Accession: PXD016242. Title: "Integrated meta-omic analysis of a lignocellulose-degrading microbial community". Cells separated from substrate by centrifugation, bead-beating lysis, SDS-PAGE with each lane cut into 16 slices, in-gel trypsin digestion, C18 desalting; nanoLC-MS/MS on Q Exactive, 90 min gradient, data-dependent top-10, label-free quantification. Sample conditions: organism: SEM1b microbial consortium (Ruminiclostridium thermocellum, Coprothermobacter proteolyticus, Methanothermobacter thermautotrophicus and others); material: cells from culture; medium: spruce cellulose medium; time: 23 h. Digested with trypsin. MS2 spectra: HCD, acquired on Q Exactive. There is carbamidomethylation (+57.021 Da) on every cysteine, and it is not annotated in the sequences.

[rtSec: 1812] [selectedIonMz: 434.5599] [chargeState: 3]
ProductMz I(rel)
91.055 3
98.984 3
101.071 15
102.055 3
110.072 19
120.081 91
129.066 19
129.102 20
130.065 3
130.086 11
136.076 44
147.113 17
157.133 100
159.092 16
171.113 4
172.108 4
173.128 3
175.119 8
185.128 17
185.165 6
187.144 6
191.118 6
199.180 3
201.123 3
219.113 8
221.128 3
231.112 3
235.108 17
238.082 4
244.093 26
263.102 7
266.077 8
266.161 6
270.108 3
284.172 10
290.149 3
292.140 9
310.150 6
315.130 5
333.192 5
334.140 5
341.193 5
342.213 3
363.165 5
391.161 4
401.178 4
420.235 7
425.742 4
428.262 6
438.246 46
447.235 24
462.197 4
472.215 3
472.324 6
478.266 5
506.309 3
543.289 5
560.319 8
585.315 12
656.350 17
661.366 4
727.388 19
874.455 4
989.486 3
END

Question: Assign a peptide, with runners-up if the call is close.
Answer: AIGADFAAFPGHK
Match probability: 0.99

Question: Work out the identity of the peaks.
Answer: 101.07 (internal GA-CO); 110.07 (immonium H); 120.08 (immonium F); 129.07 (internal GA); 129.10 (y1-H2O); 130.09 (y1-NH3); 147.11 (y1); 157.13 (a2); 171.11 (internal IG); 185.13 (b2); 191.12 (internal FA-CO); 219.11 (internal FA); 235.11 (internal DF-CO); 244.09 (internal GAD); 263.10 (internal DF); 266.16 (y2-H2O); 284.17 (y2); 290.15 (internal FAA); 292.14 (internal PGH); 334.14 (internal ADF); 341.19 (y3); 391.16 (internal GADF); 420.24 (y4-H2O); 438.25 (y4); 585.32 (y5); 656.35 (y6); 727.39 (y7); 874.46 (y8); 989.49 (y9)

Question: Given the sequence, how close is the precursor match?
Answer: That is an error of +1.1 ppm, since the calculated m/z is 434.5594.

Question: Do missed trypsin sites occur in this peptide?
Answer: There are none.